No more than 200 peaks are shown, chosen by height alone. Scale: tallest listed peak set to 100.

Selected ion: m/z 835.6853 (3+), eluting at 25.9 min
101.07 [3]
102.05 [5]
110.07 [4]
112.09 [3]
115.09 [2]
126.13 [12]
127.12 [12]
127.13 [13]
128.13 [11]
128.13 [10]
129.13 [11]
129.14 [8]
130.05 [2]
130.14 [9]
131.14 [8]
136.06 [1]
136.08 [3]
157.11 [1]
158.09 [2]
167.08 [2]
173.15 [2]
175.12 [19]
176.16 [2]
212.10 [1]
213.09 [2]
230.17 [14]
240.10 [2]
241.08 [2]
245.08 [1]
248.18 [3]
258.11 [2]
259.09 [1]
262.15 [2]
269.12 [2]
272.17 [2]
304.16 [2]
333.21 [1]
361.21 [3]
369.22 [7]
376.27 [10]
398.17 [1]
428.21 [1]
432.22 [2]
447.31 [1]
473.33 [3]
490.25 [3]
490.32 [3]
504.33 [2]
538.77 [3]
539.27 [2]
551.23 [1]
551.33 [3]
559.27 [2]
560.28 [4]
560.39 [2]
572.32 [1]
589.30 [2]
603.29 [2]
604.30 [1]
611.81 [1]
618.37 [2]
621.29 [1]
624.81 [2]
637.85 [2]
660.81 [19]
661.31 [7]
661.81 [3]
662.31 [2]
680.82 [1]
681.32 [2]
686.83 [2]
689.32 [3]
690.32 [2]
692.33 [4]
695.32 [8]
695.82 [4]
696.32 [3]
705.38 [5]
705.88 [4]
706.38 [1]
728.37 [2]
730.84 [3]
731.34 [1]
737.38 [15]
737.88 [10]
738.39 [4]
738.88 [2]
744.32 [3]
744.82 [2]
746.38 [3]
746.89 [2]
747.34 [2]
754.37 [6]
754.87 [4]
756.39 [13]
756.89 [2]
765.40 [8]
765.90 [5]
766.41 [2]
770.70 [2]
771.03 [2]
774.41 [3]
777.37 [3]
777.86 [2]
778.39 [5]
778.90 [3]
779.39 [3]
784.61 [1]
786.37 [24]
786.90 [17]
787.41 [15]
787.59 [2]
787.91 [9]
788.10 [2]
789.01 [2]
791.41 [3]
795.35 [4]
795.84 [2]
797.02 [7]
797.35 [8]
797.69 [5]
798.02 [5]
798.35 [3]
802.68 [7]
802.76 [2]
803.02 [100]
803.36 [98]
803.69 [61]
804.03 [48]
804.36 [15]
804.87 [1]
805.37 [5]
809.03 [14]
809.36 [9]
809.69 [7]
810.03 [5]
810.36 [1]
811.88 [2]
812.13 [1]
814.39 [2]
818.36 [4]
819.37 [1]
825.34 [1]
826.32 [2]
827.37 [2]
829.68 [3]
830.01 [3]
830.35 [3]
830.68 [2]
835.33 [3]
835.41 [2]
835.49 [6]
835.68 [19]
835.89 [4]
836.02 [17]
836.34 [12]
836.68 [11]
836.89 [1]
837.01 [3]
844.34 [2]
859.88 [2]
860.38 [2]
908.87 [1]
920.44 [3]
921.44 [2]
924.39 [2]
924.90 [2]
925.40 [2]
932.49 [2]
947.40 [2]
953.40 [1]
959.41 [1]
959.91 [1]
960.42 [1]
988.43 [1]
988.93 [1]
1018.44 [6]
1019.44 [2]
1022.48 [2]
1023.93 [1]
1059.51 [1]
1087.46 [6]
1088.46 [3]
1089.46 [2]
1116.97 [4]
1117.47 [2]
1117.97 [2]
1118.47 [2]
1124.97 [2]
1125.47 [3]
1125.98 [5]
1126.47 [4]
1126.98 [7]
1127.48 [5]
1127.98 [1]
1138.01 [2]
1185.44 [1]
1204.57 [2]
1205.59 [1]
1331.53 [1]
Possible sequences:
1) (tmt)-MEMAVEREDS(ph)AEEEQQER - 99%
PTMs: a TMT 6/10/11-plex tag on the N-terminus and phosphorylation on S10 | Formula: C93[13C]4H159N27[15N]O43PS2 | Mass error: -2.3 ppm | Cleavages seen: 16 of 17 | Order taken from the database: V5-E6
Labelled peaks: 101.07 immonium Q, 102.05 immonium E, 112.09 immonium R-NH3, 126.13 tag reporter, 127.12 tag reporter, 127.13 tag reporter, 128.13 tag reporter, 128.13 tag reporter, 129.13 tag reporter, 129.14 tag reporter, 130.14 tag reporter, 131.14 tag reporter, 157.11 y1-H2O, 158.09 y1-NH3, 175.12 y1, 230.17 cleaved tag, 240.10 int EQ-H2O, 241.08 int EE-H2O, 245.08 int ED, 258.11 int EQ, 259.09 int EE, 304.16 y2, 333.21 a1, 361.21 b1, 432.22 y3, 490.25 b2, 538.77 b7++, 539.27 b7++ M+1, 560.28 y4, 603.29 b8++, 621.29 b3, 660.81 b9++, 661.31 b9++ M+1, 661.81 b9++ M+2, 662.31 b9++ M+3, 689.32 y5, 690.32 y5 M+1, 692.33 b4, 695.32 b10-H3PO4++, 695.82 b10-H3PO4++ M+1, 696.32 b10-H3PO4++ M+2, 730.84 b11-H3PO4++, 731.34 b11-H3PO4++ M+1, 795.35 b12-H3PO4++, 795.84 b12-H3PO4++ M+1, 803.02 precursor-H3PO4+++, 803.36 precursor-H3PO4+++ M+1, 803.69 precursor-H3PO4+++ M+2, 804.03 precursor-H3PO4+++ M+3, 818.36 y6, 819.37 y6 M+1, 829.68 precursor-H2O+++, 830.01 precursor-H2O+++ M+1, 830.35 precursor-H2O+++ M+2, 830.68 precursor-H2O+++ M+3, 835.68 precursor+++, 836.02 precursor+++ M+1, 836.34 precursor+++ M+2, 836.68 precursor+++ M+3, 844.34 b12++, 859.88 b13-H3PO4++, 860.38 b13-H3PO4++ M+1, 908.87 b13++, 920.44 b6, 921.44 b6 M+1, 924.39 b14-H3PO4++, 924.90 b14-H3PO4++ M+1, 925.40 b14-H3PO4++ M+2, 947.40 y7, 959.41 y16-H3PO4++, 959.91 y16-H3PO4++ M+1, 960.42 y16-H3PO4++ M+2, 988.43 b15-H3PO4++, 988.93 b15-H3PO4++ M+1, 1018.44 y8, 1019.44 y8 M+1, 1023.93 y17-H3PO4++, 1059.51 b7-NH3, 1087.46 y9-H3PO4, 1088.46 y9-H3PO4 M+1, 1089.46 y9-H3PO4 M+2, 1116.97 b17-H3PO4++, 1117.47 b17-H3PO4++ M+1, 1117.97 b17-H3PO4++ M+2, 1118.47 b17-H3PO4++ M+3, 1185.44 y9, 1331.53 y11-H3PO4

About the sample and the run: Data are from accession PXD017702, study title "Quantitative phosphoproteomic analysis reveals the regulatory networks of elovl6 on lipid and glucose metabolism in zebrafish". Sample species: Danio rerio. Recorded for this sample: material: liver; extract: IMAC phosphopeptide enrichment; tmt mix: wild type and elovl6 knockout livers. Digestion enzyme: trypsin. Setup: Q Exactive Plus, HCD.